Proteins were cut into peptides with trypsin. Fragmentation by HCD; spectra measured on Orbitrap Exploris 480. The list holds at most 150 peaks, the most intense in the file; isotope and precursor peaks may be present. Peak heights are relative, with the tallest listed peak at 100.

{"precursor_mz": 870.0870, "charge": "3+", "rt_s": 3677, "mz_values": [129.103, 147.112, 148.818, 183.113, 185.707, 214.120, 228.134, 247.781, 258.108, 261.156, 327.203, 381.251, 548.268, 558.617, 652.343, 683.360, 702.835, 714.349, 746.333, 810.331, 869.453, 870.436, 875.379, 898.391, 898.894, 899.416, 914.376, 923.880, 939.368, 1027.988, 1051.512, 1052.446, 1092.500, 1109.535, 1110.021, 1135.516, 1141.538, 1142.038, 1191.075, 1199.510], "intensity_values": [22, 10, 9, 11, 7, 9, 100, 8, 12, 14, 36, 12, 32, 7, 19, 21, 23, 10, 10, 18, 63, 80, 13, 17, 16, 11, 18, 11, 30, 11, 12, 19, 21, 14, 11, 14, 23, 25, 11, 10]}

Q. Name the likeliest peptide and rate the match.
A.
- LNVVEQEKIDQLM(ox)IEM(ox)DGTENK 99%

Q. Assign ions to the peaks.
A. 147.112 [y(1)], 261.156 [y(2)], 548.268 [y(5)], 810.331 [y(7)], 939.368 [y(8)], 1052.446 [y(9)], 1199.510 [y(10)], 1141.538 [y(19)(2+)], 1191.075 [y(20)(2+)], 228.134 [b(2)], 327.203 [b(3)], 683.360 [b(6)], 1110.021 [b(19)(2+)], 129.103 [y(1)-H2O], 746.333 [y(7)-CH4SO], 875.379 [y(8)-CH4SO], 1109.535 [y(19)-CH4SO(2+)], 214.120 [NV internal], 258.108 [EQ internal], 1142.038 [y(19)(2+) M+1]

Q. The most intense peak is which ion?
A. That's b(2) at m/z 228.134, in other words the first 2 residues (LN), charge 1+.

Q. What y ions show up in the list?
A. y1, y2, y5, y7, y8, y9, y10, y19 and y20.